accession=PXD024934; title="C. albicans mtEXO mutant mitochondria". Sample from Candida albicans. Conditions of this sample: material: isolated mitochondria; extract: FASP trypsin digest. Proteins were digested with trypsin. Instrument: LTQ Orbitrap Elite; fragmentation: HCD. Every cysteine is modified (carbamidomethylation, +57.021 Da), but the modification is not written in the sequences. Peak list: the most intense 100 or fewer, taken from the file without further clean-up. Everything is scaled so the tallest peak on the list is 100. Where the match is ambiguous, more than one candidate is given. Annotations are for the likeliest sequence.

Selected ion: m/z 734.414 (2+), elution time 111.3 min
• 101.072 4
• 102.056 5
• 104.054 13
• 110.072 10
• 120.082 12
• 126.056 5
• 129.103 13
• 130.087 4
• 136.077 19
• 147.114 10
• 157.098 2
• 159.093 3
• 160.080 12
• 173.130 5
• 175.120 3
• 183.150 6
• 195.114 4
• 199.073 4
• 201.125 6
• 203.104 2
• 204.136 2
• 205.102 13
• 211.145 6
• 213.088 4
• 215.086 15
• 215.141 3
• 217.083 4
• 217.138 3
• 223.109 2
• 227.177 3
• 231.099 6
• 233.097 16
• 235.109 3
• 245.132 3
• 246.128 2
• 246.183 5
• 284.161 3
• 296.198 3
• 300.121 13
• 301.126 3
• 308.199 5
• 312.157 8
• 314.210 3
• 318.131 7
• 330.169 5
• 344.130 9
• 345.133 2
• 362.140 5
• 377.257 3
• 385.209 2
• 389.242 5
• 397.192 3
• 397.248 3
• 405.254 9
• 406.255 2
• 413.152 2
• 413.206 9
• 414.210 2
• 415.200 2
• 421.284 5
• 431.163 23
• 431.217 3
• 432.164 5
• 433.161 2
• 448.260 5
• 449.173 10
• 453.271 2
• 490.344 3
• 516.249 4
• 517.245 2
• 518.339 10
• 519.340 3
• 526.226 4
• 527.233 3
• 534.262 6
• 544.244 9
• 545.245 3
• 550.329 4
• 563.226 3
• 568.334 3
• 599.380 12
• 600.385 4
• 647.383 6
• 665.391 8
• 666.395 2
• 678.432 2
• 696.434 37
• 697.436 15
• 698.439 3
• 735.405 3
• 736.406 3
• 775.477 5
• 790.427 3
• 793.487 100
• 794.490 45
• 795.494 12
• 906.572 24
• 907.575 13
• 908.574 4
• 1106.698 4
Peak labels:
147.11 y1 +K
389.24 y3 +LE
599.38 y5 +PI
696.43 y6 +P
793.49 y7 +P
397.25 y7++
906.57 y8 +L
1106.70 y10 +SI
233.10 b2 +MT
362.14 b3 +E
449.17 b4 +S
129.10 y1-H2O
130.09 y1-NH3
775.48 y7-H2O
215.09 b2-H2O
344.13 b3-H2O
431.16 b4-H2O
544.24 b5-H2O
205.10 a2
173.13 internal SI-CO
183.15 internal LP-CO
195.11 internal PP
199.07 internal ES-H2O
201.13 internal SI
203.10 internal TE-CO
211.15 internal LP
213.09 internal TE-H2O
217.08 internal ES
227.18 internal IL
231.10 internal TE
296.20 internal SIL-H2O
300.12 internal TES-H2O
308.20 internal LPP
312.16 internal ESI-H2O
314.21 internal SIL
318.13 internal TES
330.17 internal ESI
405.25 internal LPPP
421.28 internal ILPP
431.22 internal TESI
453.27 internal PILE
518.34 internal PPPIL
550.33 internal PPILE
647.38 internal PPPILE
102.06 immonium E
104.05 immonium M
301.13 internal TES-H2O isotope
345.13 b3-H2O isotope
406.26 internal LPPP isotope
432.16 b4-H2O isotope
519.34 internal PPPIL isotope
545.25 b5-H2O isotope
600.39 y5 isotope
697.44 y6 isotope
698.44 y6 2nd isotope
794.49 y7 isotope
795.49 y7 2nd isotope
907.58 y8 isotope
908.57 y8 2nd isotope
Peptide matches:
  MTESILPPPILEK (prob. 99%)
Elemental formula: C67H114N14O20S | Theoretical neutral mass: 1466.8055 Da | Matched intensity: 77% | Backbone bonds with an ion: 9 of 12 | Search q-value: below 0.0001